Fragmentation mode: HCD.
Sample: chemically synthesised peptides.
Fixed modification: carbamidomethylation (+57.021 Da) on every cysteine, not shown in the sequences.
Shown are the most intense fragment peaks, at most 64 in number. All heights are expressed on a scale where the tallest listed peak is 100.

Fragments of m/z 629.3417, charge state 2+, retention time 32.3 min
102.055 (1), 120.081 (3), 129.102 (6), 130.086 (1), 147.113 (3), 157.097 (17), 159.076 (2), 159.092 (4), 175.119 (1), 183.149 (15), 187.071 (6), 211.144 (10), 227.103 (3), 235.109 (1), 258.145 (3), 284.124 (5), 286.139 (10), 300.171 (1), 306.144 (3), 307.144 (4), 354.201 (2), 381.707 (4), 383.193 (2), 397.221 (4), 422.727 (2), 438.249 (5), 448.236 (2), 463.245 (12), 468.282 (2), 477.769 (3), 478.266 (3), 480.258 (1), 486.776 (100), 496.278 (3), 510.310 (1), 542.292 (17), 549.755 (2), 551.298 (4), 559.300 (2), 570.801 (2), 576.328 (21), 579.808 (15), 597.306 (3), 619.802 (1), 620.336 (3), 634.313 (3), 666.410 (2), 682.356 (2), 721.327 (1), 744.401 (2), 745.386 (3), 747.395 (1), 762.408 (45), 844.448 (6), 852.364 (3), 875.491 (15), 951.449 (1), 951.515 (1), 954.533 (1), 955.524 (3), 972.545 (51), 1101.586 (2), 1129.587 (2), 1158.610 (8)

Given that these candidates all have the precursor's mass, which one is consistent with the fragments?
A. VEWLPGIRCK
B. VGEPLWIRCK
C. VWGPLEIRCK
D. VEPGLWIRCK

VGEPLWIRCK (B). Ion matches (b and y): 7 for A, 19 for B, 9 for C and 13 for D.

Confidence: 0.99
Fragment annotation:
- 102.055: Imm-E
- 129.102: a2
- 130.086: y1-17
- 147.113: y1
- 157.097: b2
- 159.076: internal-GE-28
- 159.092: Imm-W
- 183.149: internal-PL-28
- 187.071: internal-GE
- 211.144: internal-PL
- 227.103: internal-EP
- 258.145: a3
- 284.124: internal-GEP
- 286.139: b3
- 300.171: internal-LW
- 307.144: y2
- 381.707: y5^2
- 383.193: b4
- 397.221: internal-PLW
- 438.249: y6^2
- 463.245: y3
- 468.282: a5
- 478.266: b5-18
- 486.776: y7^2
- 496.278: b5
- 510.310: internal-PLWI
- 542.292: y8-18^2
- 551.298: y8^2
- 559.300: y4-17
- 570.801: y9-18^2
- 576.328: y4
- 579.808: y9^2
- 620.336: precursor-18^2
- 666.410: internal-PLWIR
- 682.356: b6
- 745.386: y5-17
- 762.408: y5
- 875.491: y6
- 955.524: y7-17
- 972.545: y7
- 1101.586: y8
- 1158.610: y9